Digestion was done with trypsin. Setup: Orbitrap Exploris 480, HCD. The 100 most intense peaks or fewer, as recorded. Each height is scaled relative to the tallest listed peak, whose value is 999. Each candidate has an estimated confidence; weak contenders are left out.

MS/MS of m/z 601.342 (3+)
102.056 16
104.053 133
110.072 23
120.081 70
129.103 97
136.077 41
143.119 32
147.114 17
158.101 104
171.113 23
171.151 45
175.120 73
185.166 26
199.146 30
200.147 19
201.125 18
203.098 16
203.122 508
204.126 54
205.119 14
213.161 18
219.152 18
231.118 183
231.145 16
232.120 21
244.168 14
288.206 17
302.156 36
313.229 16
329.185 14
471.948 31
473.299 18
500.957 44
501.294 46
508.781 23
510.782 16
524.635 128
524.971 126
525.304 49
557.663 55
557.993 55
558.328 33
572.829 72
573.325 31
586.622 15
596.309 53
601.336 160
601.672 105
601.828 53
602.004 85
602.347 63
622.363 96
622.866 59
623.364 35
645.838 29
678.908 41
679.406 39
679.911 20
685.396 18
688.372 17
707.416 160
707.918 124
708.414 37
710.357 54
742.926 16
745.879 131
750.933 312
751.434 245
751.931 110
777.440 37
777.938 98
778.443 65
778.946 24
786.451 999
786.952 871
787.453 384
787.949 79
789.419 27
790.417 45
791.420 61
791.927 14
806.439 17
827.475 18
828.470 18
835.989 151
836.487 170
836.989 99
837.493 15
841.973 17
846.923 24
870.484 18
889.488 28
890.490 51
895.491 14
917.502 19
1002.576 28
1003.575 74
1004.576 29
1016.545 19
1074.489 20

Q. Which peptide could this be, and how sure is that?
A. MVASGLVKELTAEAARR, probability 99%

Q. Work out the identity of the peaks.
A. 102.056 (imm E); 104.053 (imm M); 143.119 (int(VA-CO)); 171.113 (int(VA)); 175.120 (y(1)+); 185.166 (int(LV-CO)); 203.122 (a(2)+); 204.126 (a(2)+ isotope); 213.161 (int(LV)); 231.118 (b(2)+); 232.120 (b(2)+ isotope); 302.156 (b(3)+); 329.185 (int(ASGL)); 473.299 (y(4)+); 500.957 (y(14)+++); 501.294 (y(14)+++ isotope); 508.781 (y(9)++); 524.635 (y(15)+++); 524.971 (y(15)+++ isotope); 525.304 (y(15)+++ 2nd isotope); 557.663 (y(16)+++); 557.993 (y(16)+++ isotope); 558.328 (y(16)+++ 2nd isotope); 572.829 (y(10)++); 622.363 (y(11)++); 622.866 (y(11)++ isotope); 623.364 (y(11)++ 2nd isotope); 678.908 (y(12)++); 679.406 (y(12)++ isotope); 679.911 (y(12)++ 2nd isotope); 707.416 (y(13)++); 707.918 (y(13)++ isotope); 708.414 (y(13)++ 2nd isotope); 750.933 (y(14)++); 751.434 (y(14)++ isotope); 751.931 (y(14)++ 2nd isotope); 777.440 (y(15)-H2O++); 777.938 (y(15)-NH3++); 778.443 (y(15)-NH3++ isotope); 778.946 (y(15)-NH3++ 2nd isotope); 786.451 (b(8)+); 787.453 (b(8)+ isotope); 827.475 (y(16)-NH3++); 835.989 (y(16)++); 836.487 (y(16)++ isotope); 836.989 (y(16)++ 2nd isotope); 837.493 (y(16)++ 3rd isotope); 870.484 (y(8)-NH3+); 1016.545 (y(9)+)